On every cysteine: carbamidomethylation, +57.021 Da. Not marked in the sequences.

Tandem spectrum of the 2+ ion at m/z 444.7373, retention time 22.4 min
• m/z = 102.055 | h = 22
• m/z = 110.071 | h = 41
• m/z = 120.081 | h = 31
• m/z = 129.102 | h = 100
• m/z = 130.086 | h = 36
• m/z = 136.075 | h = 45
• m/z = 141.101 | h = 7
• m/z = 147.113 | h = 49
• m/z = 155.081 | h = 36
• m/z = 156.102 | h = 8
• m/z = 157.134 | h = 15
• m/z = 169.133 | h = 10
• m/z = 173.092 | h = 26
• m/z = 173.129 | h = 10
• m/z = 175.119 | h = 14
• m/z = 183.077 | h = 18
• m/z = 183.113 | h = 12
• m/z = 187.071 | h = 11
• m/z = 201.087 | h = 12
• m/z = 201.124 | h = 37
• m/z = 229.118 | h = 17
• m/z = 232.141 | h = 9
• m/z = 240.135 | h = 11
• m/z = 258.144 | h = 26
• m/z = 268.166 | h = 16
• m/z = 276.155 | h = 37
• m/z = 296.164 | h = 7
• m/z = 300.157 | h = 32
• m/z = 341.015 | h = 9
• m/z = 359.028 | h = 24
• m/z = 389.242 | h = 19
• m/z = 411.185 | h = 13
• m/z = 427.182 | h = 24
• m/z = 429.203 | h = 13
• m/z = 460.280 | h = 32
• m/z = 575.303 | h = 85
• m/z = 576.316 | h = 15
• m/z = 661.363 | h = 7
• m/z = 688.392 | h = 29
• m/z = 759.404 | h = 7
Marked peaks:
y1: 147.113
y2: 276.155
y3: 389.242
y4: 460.280
y5: 575.303
y6: 688.392
b2: 201.087
b4: 429.203
y1-H2O: 129.102
y1-NH3: 130.086
y2-H2O: 258.144
b2-H2O: 183.077
b3-H2O: 296.164
b4-H2O: 411.185
a1: 102.055
a2: 173.092
int. DA: 187.071
int. ID-CO: 201.124
int. ID: 229.118
int. AID: 300.157
Hits:
1. EAIDALEK, 0.99
PTMs: none
Calculated monoisotopic mass: 887.4600 Da
Mass error: +0.0 ppm
Intensity explained: 64%
Observed mass: 887.460 Da
Stretches of unproven order: E1-A2

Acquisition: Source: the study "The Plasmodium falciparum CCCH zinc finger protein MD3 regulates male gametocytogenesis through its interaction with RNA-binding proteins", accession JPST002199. Sample conditions: organism: Plasmodium falciparum. Digestion was done with trypsin. Dissociation method: HCD.